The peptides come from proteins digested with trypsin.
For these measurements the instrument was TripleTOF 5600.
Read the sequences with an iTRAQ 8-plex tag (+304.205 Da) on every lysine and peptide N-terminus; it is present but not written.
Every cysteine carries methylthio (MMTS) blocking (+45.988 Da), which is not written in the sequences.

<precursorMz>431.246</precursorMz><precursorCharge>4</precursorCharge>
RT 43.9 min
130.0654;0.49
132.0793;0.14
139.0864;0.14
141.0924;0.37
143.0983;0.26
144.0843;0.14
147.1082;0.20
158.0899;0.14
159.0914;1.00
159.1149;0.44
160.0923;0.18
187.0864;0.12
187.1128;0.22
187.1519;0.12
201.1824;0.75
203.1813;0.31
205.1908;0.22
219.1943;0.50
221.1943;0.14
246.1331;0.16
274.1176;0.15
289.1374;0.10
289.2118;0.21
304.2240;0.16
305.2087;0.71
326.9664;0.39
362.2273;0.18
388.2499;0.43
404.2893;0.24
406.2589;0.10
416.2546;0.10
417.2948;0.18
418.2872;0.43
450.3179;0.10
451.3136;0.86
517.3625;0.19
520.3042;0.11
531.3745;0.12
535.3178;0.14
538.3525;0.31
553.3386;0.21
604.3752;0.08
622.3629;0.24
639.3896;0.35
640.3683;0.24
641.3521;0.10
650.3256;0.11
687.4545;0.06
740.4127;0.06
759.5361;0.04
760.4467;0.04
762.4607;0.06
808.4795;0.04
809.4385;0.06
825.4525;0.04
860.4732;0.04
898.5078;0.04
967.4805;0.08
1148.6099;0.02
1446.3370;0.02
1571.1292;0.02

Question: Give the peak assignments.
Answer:
m/z 159.09: imm W
m/z 406.26: b1
m/z 451.31: y1
m/z 535.32: b2-H2O
m/z 538.35: y2
m/z 553.34: b2
m/z 622.36: y3-NH3
m/z 639.39: y3
m/z 640.37: b3
m/z 808.48: y5-NH3

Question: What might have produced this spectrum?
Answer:
1. TFSWASVTSK 99%